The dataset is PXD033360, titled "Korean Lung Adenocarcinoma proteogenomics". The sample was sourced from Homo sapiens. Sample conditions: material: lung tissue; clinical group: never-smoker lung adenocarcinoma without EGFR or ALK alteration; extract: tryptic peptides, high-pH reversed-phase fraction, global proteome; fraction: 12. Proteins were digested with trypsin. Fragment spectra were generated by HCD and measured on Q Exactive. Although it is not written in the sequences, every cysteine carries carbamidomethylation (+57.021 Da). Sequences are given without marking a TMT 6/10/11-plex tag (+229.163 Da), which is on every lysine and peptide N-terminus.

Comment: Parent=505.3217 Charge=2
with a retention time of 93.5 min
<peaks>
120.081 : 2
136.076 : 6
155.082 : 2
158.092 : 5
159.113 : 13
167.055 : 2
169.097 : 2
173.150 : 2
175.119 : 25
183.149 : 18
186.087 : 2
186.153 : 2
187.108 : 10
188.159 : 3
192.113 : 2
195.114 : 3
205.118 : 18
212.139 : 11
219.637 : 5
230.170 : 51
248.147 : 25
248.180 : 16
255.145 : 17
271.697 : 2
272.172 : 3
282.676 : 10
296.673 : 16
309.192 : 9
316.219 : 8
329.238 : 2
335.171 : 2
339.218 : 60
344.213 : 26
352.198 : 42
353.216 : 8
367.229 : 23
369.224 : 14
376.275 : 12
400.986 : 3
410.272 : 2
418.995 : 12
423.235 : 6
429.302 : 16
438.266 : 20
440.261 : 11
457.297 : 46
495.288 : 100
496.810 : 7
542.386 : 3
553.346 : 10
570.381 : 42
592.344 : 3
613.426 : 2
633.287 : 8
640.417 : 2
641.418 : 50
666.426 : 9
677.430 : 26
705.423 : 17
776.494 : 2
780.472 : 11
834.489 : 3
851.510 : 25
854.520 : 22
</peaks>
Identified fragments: 175.119 y1; 272.172 y2; 369.224 y3; 440.261 y4; 553.346 y5; 666.426 y6; 344.213 b1; 457.297 b2; 570.381 b3; 641.418 b4; 158.092 y1-NH3; 255.145 y2-NH3; 352.198 y3-NH3; 423.235 y4-NH3; 316.219 a1; 429.302 a2; 542.386 a3; 613.426 a4; 496.810 p-NH3++; 230.170 tag ion
ID: NLIAPPR (99%)
PTMs: only the fixed ones
Molecular formula: C43[13C]4H81N12[15N]O11
Theoretical neutral mass: 1008.6283 Da
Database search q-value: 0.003
Protein match: Eukaryotic translation initiation factor 2 subunit 1 (EIF2S1, P05198)
Position in protein: 228-234
Neutral mass: 1008.629 Da
Peptide ends: one end was not made by the enzyme
Stretches of unproven order: none